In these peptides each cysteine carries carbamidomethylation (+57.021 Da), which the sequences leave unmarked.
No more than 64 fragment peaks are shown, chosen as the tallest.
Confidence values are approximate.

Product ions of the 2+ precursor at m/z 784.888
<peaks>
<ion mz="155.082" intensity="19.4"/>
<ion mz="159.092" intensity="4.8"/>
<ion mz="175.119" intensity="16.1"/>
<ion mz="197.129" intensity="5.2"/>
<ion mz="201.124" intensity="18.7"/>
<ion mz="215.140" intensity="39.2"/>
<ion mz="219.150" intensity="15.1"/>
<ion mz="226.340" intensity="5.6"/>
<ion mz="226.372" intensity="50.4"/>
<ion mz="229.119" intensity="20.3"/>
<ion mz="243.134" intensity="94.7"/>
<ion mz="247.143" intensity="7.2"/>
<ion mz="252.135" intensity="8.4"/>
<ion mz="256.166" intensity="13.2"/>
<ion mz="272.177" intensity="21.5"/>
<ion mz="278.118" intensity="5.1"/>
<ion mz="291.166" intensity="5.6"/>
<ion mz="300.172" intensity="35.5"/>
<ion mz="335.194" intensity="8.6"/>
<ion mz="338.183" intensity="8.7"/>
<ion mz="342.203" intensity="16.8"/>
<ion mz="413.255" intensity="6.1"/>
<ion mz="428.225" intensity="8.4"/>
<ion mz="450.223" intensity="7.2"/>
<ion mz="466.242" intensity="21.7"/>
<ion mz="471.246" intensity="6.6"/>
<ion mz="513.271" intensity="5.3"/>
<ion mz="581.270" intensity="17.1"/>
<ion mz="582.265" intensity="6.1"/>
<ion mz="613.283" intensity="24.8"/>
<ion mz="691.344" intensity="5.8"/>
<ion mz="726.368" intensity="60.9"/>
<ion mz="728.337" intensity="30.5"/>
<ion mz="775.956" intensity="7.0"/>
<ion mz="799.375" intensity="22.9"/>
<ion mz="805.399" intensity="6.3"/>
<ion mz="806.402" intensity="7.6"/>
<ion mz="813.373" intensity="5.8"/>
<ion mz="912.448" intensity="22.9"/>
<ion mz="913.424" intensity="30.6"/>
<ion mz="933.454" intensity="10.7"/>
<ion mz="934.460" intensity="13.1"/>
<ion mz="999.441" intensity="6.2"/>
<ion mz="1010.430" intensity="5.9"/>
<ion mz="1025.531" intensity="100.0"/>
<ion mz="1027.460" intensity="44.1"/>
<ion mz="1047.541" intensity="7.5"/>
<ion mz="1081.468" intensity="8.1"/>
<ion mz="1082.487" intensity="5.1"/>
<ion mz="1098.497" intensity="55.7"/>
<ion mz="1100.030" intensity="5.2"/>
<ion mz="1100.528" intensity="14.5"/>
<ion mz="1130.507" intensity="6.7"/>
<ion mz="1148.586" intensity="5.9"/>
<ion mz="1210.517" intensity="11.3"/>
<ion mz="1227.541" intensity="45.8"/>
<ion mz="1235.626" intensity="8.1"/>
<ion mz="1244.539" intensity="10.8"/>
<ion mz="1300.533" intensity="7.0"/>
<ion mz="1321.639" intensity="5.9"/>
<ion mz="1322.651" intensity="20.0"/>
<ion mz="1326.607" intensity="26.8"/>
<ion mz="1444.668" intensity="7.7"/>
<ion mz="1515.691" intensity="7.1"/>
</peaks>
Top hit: VFSSTLQ(deam)NWQTTR 75%; or VFSSTLQN(deam)WQTTR 5%
Fragment ions for the leading candidate: 175.119: y1, 691.344: y5, 805.399: y6, 934.460: y7, 1047.541: y8, 1148.586: y9, 1235.626: y10, 1322.651: y11, 247.143: b2, 726.368: y12-H2O^2, 219.150: a2, 159.092: imm W

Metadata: The sample originates from Homo sapiens. Sample conditions: strain: MCF7; material: cells; extract: pan-14-3-3 immunoprecipitation. The protease used was trypsin. Mass spectrometer: Orbitrap Exploris 480. Fragmentation method: HCD.